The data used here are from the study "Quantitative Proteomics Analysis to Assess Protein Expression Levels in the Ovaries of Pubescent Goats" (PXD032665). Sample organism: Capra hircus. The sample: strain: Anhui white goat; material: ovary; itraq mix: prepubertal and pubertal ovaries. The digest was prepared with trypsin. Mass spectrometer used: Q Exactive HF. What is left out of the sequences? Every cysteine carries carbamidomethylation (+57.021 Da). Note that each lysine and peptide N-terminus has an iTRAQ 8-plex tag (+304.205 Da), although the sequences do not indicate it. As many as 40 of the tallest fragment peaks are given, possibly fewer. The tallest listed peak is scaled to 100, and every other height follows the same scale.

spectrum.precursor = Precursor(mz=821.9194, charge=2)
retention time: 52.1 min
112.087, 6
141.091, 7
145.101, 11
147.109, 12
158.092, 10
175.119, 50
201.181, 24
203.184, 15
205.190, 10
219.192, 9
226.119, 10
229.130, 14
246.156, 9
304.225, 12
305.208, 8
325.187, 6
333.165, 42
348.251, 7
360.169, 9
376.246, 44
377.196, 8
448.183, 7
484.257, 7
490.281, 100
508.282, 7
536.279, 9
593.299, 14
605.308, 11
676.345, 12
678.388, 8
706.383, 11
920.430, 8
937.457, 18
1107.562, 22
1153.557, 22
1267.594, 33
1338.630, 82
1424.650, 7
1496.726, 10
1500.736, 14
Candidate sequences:
#1 ACGLNFADLMAR | firm
PTMs: only the fixed ones
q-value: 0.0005
Source protein: Synaptic vesicle membrane protein VAT-1 homolog (VAT1, A0A452EGM8)
Taxon: Capra hircus
Residues the ladder does not order: N5-F6
Peak assignments:
mz,ion
490.281,y4
175.119,y1
376.246,b1
1267.594,y11
1153.557,b8
1107.562,y10
937.457,y8
593.299,b3
229.130,y2-NH3
676.345,y6
605.308,y5
706.383,b4
158.092,y1-NH3
360.169,y3-NH3
536.279,b2
246.156,y2
377.196,y3
920.430,y8-NH3
678.388,a4
508.282,a2
348.251,a1
448.183,internal-NFAD
112.087,imm R-NH3